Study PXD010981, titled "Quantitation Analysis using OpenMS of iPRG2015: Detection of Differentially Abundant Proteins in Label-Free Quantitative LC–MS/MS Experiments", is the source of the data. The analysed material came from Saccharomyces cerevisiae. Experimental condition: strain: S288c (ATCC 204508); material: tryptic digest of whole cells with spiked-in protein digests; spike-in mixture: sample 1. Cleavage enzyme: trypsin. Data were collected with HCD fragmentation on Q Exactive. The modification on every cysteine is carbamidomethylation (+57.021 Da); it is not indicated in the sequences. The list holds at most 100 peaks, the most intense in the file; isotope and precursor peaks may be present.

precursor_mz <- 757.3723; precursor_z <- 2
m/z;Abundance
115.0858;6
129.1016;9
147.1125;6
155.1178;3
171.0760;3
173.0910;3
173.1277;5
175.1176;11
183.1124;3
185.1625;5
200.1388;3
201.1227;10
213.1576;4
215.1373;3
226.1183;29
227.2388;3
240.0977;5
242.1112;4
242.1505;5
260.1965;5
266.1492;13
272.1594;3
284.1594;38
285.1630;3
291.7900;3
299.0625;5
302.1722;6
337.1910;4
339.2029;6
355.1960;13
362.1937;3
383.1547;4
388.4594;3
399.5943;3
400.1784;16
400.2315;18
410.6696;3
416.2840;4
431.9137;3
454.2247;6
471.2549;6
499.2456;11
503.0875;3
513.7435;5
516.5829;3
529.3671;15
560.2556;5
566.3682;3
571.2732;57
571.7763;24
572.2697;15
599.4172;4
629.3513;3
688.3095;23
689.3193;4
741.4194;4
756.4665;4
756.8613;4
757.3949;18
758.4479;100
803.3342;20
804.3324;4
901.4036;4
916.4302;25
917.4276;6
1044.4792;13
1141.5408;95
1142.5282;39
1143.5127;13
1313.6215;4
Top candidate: ISTAPQLDQCPQR (prob. 0.99)
Modifications: only the fixed ones; Error: -3.6 ppm; Intensity explained: 54%; Bond coverage: 10 of 12; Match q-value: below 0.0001; From protein: Small ribosomal subunit protein uS12m (MRPS12, P53732); Order not fixed by the main ion series: I1-S2, P11-Q12
What each peak is: y1 = 175.1176; y3 = 400.2315; y4 = 560.2556; y5 = 688.3095; y6 = 803.3342; y7 = 916.4302; y8 = 1044.4792; y9 = 1141.5408; y9²⁺ = 571.2732; y11 = 1313.6215; b2 = 201.1227; b3 = 302.1722; y8-H2O²⁺ = 513.7435; b2-H2O = 183.1124; b3-H2O = 284.1594; b4-H2O = 355.1960; a2 = 173.1277; int. TA = 173.0910; int. PQ = 226.1183; int. QL = 242.1505; int. PQL = 339.2029; int. PQLD = 454.2247; b3-H2O isotope = 285.1630; y9²⁺ isotope = 571.7763; y5 isotope = 689.3193; y6 isotope = 804.3324; y7 isotope = 917.4276